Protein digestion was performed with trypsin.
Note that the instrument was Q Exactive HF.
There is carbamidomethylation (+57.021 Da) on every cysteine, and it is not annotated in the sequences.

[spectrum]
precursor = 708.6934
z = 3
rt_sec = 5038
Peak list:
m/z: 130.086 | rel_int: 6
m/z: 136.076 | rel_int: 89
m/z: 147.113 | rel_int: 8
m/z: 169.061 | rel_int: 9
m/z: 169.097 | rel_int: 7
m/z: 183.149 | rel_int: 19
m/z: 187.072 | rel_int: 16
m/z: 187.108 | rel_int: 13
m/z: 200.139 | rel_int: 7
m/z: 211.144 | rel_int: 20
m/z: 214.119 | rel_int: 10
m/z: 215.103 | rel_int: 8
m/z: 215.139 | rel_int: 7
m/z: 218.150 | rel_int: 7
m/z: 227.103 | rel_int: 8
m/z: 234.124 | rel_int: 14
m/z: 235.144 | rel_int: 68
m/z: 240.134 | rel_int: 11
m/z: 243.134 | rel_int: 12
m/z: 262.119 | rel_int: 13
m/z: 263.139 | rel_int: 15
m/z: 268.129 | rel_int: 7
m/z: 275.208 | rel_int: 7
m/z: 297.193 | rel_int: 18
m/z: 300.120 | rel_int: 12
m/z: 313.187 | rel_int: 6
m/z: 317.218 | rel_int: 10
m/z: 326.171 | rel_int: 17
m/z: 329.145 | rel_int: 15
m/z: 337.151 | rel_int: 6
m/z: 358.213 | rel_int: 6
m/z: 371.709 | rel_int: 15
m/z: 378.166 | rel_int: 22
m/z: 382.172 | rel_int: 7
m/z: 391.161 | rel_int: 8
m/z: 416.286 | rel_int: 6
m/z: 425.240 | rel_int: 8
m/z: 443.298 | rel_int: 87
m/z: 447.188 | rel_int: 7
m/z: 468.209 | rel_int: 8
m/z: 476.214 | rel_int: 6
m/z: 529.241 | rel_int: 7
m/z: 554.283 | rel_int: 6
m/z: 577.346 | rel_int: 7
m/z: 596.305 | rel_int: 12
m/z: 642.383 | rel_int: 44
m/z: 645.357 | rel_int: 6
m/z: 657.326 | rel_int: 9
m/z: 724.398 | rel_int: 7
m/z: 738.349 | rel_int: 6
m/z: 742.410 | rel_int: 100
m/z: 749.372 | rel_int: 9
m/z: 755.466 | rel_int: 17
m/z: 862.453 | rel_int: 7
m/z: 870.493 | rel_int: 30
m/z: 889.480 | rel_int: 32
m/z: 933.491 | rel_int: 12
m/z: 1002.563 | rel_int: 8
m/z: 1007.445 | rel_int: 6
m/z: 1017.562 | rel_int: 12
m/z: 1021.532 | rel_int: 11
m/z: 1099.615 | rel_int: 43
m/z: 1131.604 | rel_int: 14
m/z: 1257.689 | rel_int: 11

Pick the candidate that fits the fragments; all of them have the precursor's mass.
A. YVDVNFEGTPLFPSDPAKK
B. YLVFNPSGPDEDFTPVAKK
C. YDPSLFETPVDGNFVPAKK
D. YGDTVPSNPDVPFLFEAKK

A (YVDVNFEGTPLFPSDPAKK). b and y ions matched to peaks: 13 for A, 2 for B, 3 for C and 2 for D.

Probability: 0.99
Labelled peaks: 130.086 [y1-NH3]; 136.076 [Y immonium]; 147.113 [y1]; 169.061 [int(EG-H2O)]; 169.097 [int(PA)]; 183.149 [int(PL-CO)]; 187.072 [int(EG)]; 187.108 [int(VD-CO)]; 200.139 [int(AK)]; 211.144 [int(PL)]; 214.119 [int(VN)]; 215.103 [int(VD)]; 234.124 [int(NF-CO)]; 235.144 [a2]; 262.119 [int(NF)]; 263.139 [b2]; 275.208 [y2]; 297.193 [int(PAK)]; 300.120 [int(PSD)]; 329.145 [int(DVN)]; 358.213 [int(PLF)]; 371.709 [y7++]; 378.166 [b3]; 391.161 [int(NFE)]; 443.298 [y4]; 447.188 [int(FPSD)]; 468.209 [int(PSDPA)]; 476.214 [int(DVNF)]; 596.305 [int(PSDPAK)]; 645.357 [y6]; 657.326 [int(PLFPSD)]; 724.398 [y7-H2O]; 738.349 [b6]; 742.410 [y7]; 889.480 [y8]; 1002.563 [y9]; 1007.445 [b9-H2O]; 1099.615 [y10]; 1257.689 [y12]